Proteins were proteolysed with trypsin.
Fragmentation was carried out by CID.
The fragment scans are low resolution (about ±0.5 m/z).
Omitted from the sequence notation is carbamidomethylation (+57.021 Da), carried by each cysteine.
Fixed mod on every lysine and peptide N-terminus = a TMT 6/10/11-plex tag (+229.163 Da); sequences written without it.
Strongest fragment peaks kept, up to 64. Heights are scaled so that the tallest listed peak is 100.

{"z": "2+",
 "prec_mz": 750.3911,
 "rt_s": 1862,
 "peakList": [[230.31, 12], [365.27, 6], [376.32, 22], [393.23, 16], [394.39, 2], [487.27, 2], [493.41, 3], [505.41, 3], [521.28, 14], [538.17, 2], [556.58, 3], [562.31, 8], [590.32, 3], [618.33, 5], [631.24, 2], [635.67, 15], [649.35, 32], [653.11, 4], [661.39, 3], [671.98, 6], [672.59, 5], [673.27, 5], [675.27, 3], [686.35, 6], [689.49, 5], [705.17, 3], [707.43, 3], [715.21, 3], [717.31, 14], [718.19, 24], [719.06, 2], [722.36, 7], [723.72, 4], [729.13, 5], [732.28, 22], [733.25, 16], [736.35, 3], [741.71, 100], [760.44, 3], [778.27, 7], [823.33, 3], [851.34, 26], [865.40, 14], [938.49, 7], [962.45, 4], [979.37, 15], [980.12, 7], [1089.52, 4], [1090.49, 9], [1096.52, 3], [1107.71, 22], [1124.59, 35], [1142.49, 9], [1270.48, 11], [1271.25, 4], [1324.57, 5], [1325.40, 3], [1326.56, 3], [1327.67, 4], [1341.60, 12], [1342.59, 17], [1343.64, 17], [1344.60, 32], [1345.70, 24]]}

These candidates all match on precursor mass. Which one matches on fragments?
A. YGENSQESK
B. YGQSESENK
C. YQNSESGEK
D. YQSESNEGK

C
b and y ions matched to peaks: 4 for A, 4 for B, 15 for C and 8 for D.

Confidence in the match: confident, 99%
Fragment annotation:
365.27 → a(1)
376.32 → y(1)
393.23 → b(1)
394.39 → b(1) M+1
487.27 → y(2)-H2O
493.41 → a(2)
505.41 → y(2)
521.28 → b(2)
562.31 → y(3)
618.33 → b(3)-NH3
631.24 → y(4)-H2O
649.35 → y(4)
722.36 → b(4)
741.71 → p-H2O++
760.44 → y(5)-H2O
778.27 → y(5)
851.34 → b(5)
865.40 → y(6)
938.49 → b(6)
962.45 → y(7)-NH3
979.37 → y(7)
1089.52 → y(8)-H2O
1090.49 → y(8)-NH3
1096.52 → a(8)
1107.71 → y(8)
1124.59 → b(8)